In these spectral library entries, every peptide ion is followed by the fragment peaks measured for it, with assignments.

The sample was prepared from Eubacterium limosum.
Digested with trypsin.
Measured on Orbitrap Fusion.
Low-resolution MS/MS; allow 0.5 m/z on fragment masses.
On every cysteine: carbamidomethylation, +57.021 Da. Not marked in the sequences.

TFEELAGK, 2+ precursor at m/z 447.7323
147.07: 2, 158.27: 2, 159.15: 1, 177.19: 2, 204.17: 5 [y2], 205.23: 1
221.11: 56 [a2], 222.22: 7, 231.11: 1, 249.12: 29 [b2], 250.24: 3, 260.25: 2
262.23: 2, 275.22: 4 [y3], 290.24: 3, 303.22: 2, 317.46: 1, 324.87: 4
325.91: 1, 341.12: 2, 342.29: 3, 343.08: 8, 344.10: 2, 347.83: 4
372.35: 1, 378.26: 5 [b3], 379.28: 1 [b3 M+1], 385.26: 2, 388.41: 5, 390.12: 7
395.72: 2, 397.59: 3, 402.59: 2, 404.34: 19, 409.51: 4, 410.31: 1
411.84: 5, 421.44: 5, 422.27: 4, 425.71: 1, 426.90: 1, 427.91: 2
429.06: 4, 430.18: 11, 431.11: 97, 432.07: 31, 432.84: 5, 434.84: 2
435.86: 5, 436.64: 1, 438.14: 3, 439.04: 22 [p-H2O 2+], 439.88: 2, 441.16: 10
441.93: 6, 451.95: 1, 454.76: 2, 460.60: 3, 461.23: 1, 470.75: 1
483.23: 1, 507.23: 3 [b4], 508.62: 3, 509.53: 1, 517.37: 6 [y5], 518.30: 2 [y5 M+1]
526.62: 2, 528.01: 3, 533.51: 2, 535.40: 15, 536.45: 8, 537.32: 2
540.75: 5, 541.36: 3, 544.50: 2, 550.37: 2, 558.28: 1, 561.60: 1
577.48: 8, 578.83: 4, 589.77: 2, 596.73: 1, 597.73: 2, 598.77: 1
602.40: 1, 620.49: 2 [b5], 628.48: 1, 646.34: 100 [y6], 647.37: 35 [y6 M+1], 648.36: 1
673.33: 2 [b6-H2O], 674.51: 2, 691.39: 2, 694.45: 9, 695.36: 3, 747.70: 2
748.53: 1, 775.35: 1, 793.56: 3 [y7], 807.58: 1
How sure: high

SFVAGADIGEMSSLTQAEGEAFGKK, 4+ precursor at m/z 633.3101
201.19: 4, 207.19: 9 [a2], 235.09: 18 [b2], 334.24: 11 [b3], 335.15: 3, 381.39: 6
405.19: 14 [b4], 409.88: 7, 415.28: 7, 435.56: 7, 462.40: 5, 485.07: 8 [y14 3+]
515.19: 6 [b6-H2O], 528.66: 17 [y15 3+], 529.28: 4, 533.17: 17 [b6], 534.22: 5 [b6 M+1], 552.47: 4
553.51: 5, 555.92: 6, 560.16: 4, 561.44: 6, 570.19: 4, 571.93: 8
574.58: 9, 579.30: 9, 580.68: 6, 583.21: 17 [b12 2+ or y11 2+], 584.03: 19, 584.81: 7
585.82: 5, 587.50: 4, 590.61: 29, 591.50: 8, 592.62: 6, 597.77: 23
598.67: 7, 602.03: 8, 602.92: 6, 606.16: 7, 607.15: 7, 611.58: 11
613.08: 6, 614.26: 8, 615.35: 59, 616.57: 5, 618.03: 16, 618.81: 6
621.13: 4, 621.92: 4, 623.86: 13, 624.53: 28, 625.15: 15, 639.66: 9 [y12 2+]
640.41: 4, 648.19: 16 [b7], 652.32: 4, 661.12: 8, 666.95: 21 [y19 3+], 674.15: 5
674.83: 8, 682.62: 6, 683.32: 20 [y13 2+ or b14 2+], 684.08: 18, 690.28: 8, 697.96: 8
703.58: 10, 709.60: 38 [y21 3+], 710.59: 5, 717.62: 5, 722.32: 7, 724.16: 4
727.02: 100 [y14 2+], 727.99: 22, 729.10: 4, 733.01: 24, 733.76: 20 [b15 2+], 745.07: 4
746.28: 5, 754.35: 6, 760.44: 26, 761.44: 7, 762.37: 6, 766.24: 96 [y23 3+]
787.75: 4, 792.51: 55 [y15 2+], 793.38: 15, 800.40: 4, 818.44: 3 [b9], 844.62: 6
848.13: 4, 857.05: 13 [y16 2+], 857.90: 5, 876.46: 7, 885.60: 68 [y17 2+], 886.68: 12
947.42: 21 [b10], 948.37: 9 [b10 M+1], 1078.44: 4 [b11], 1079.43: 3
How sure: high